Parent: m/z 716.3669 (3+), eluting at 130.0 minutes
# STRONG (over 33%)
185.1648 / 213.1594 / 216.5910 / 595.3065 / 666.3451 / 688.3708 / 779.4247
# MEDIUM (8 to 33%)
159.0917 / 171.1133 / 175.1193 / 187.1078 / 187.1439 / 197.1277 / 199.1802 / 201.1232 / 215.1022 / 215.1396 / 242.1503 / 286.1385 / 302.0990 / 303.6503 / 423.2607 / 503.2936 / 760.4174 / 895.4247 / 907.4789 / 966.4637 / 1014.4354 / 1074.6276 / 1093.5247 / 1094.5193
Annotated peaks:
423.2607 → y3 +YLK
595.3065 → y5 +GD
666.3451 → y6 +A
779.4247 → y7 +I
907.4789 → y8 +Q
215.1022 → b2 +VD
286.1385 → b3 +A
1014.4354 → b10
187.1078 → a2
242.1503 → IAG internal
302.0990 → DAD internal
Top candidate: VDAVDNVDADLLQIAGDYLK
Confidence: very likely
Alternative assignments: none in contention
Calculated mass: 2146.0794 Da
Matched intensity: 40%

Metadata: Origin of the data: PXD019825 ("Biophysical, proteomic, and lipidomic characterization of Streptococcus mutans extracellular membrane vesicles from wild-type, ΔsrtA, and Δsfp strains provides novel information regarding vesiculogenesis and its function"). Sample source (organism): Streptococcus mutans serotype C. Conditions of this sample: material: cytoplasmic membrane; medium: Terleckyj defined medium; genotype: srtA deletion. Proteolysis was carried out with trypsin. Mass spectrometer used: Q Exactive HF.